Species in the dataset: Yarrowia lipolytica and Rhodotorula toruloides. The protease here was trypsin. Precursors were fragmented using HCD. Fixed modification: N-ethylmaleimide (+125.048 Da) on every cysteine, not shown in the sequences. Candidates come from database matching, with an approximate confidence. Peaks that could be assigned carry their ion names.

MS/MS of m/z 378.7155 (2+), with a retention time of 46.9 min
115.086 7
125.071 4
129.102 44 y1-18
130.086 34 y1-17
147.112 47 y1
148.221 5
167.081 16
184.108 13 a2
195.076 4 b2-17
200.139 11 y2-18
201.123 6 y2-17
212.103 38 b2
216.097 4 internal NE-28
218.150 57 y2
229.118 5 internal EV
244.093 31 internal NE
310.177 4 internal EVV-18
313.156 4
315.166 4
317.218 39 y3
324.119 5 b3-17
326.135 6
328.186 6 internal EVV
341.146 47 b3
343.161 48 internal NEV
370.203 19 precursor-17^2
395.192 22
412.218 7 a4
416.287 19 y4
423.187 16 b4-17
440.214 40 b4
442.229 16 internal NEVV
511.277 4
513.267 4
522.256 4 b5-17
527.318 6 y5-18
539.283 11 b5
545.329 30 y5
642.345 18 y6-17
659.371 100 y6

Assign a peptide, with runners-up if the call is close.
* PNEVVAK [almost certain, 99%]

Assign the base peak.
Ion y6 is the peak at m/z 659.371: the last 6 residues (NEVVAK), charge 1+.

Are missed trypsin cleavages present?
No site was missed.

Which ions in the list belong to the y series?
y1, y2, y3, y4, y5 and y6.